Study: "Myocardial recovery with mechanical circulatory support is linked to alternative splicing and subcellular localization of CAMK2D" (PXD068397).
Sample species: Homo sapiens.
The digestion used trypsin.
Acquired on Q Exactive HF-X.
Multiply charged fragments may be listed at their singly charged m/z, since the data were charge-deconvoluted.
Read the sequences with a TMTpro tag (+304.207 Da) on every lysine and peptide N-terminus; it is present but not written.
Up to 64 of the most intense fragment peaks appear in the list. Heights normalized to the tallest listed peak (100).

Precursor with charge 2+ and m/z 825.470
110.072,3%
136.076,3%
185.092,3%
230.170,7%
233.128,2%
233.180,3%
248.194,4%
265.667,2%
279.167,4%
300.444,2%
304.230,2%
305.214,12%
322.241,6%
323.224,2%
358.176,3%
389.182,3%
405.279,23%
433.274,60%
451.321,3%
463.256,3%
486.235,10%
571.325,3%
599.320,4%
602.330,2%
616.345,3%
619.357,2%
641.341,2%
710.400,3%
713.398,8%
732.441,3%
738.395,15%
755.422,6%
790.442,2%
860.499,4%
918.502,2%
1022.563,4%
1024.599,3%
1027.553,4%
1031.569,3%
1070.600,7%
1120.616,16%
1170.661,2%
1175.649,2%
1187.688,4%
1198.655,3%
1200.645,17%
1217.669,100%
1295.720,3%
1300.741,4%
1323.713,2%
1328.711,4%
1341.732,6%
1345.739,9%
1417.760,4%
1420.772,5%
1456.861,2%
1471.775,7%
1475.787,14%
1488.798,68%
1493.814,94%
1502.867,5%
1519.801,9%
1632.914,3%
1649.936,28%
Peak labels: 463.26 y_4, 619.36 y_5, 732.44 y_6, 860.50 y_7, 1120.62 y_9, 1217.67 y_10, 433.27 b_1, 790.44 b_4, 918.50 b_5, 1187.69 b_7, 602.33 y_5-17, 1200.65 y_10-17, 1170.66 b_7-17, 405.28 a_1, 1649.94 p, 358.18 internal PPY, 389.18 internal PYQ, 486.24 internal PPYQ, 599.32 internal PPYQL, 755.42 internal PPYQLR, 136.08 Imm-Y, 305.21 tag ion
ID: QPPYQLRPSLF (confidence 99%)
Molecular formula: C72[13C]7H121N17[15N]2O19
Intensity explained: 48%
Bond coverage: 6 of 10
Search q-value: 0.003
Protein: Synaptopodin (SYNPO, Q8N3V7)
Location: 806-816
Organism: Homo sapiens
Order not shown by the fragments: P3-Y4, P8-F11